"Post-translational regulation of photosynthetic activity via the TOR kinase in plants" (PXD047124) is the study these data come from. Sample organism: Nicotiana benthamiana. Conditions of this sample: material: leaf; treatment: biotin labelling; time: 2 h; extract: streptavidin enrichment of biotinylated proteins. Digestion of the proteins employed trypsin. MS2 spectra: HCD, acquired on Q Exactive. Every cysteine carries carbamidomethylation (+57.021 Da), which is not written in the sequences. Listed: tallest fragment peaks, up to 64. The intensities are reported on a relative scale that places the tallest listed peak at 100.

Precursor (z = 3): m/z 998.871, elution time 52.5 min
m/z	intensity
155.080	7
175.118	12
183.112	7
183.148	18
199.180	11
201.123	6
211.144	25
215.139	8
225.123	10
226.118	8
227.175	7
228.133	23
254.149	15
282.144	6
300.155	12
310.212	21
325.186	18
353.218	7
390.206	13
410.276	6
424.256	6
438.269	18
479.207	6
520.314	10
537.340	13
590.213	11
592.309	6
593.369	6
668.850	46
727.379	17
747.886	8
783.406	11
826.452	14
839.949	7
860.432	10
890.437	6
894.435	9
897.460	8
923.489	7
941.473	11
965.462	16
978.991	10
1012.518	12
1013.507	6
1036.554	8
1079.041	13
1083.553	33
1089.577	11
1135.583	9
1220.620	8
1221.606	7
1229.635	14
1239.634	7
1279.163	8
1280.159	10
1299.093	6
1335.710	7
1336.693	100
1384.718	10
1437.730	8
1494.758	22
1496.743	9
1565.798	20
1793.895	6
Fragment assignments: 175.118: y1 | 390.206: y3 | 727.379: y6 | 826.452: y7 | 941.473: y8 | 1012.518: y9 | 1083.553: y10 | 1239.634: y12 | 1336.693: y13 | 668.850: y13^2+ | 1437.730: y14 | 1494.758: y15 | 747.886: y15^2+ | 1565.798: y16 | 783.406: y16^2+ | 839.949: y17^2+ | 1793.895: y18 | 897.460: y18^2+ | 978.991: y19^2+ | 1079.041: y21^2+ | 1135.583: y22^2+ | 1229.635: y24^2+ | 1279.163: y25^2+ | 1335.710: y26^2+ | 228.133: b2 | 325.186: b3 | 438.269: b4 | 537.340: b5 | 1220.620: y24-H2O^2+ | 520.314: b5-NH3 | 410.276: a4 | 155.080: int. PG | 183.112: int. LS-H2O | 183.148: int. PL-CO | 201.123: int. LS | 211.144: int. PL | 215.139: int. TL | 254.149: int. PGV | 300.155: int. DIA | 310.212: int. PLV | 424.256: int. NPLV
Best candidate: LNPLVSTLSLYDIAGTPGVAADVSHINTR, confident
Formula: C132H216N36O43 | Explained intensity: 77% | Bonds covered: 21 of 28 | Precursor neutral mass: 2993.591 Da | Order taken from the database: L1-N2, S6-T7, S9-L10, G18-V19, S24-I26, N27-T28